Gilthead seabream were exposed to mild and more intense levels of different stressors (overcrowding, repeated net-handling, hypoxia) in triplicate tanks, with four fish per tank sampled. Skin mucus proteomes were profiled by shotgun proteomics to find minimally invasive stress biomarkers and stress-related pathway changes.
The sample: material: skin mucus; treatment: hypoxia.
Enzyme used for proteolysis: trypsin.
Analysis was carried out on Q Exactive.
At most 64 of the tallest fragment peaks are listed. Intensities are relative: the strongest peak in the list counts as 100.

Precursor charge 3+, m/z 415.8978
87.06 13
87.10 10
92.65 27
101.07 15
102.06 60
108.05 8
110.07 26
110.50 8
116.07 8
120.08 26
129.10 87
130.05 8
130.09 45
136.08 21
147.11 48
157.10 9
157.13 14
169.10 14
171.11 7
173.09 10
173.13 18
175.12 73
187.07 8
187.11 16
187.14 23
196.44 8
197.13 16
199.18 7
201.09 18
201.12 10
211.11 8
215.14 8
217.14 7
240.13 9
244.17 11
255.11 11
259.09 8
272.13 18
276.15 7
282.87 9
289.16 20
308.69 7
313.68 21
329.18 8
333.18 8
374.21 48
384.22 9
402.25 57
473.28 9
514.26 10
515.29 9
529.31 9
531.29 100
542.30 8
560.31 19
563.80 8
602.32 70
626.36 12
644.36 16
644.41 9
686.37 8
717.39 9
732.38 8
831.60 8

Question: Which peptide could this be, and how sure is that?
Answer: TTKAEIAELNR
Reliability: 99%

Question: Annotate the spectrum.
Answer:
87.06  imm. N
102.06  imm. E
157.10  b3-18^2
175.12  y1
272.13  y2-17
289.16  y2
329.18  KAE internal
384.22  b4-18
402.25  y3
514.26  y4-17
602.32  y5
644.36  b6

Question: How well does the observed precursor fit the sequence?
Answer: The deviation from the calculated m/z of 415.8981 is -0.7 ppm.

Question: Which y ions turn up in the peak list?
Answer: y1, y2, y3 and y5.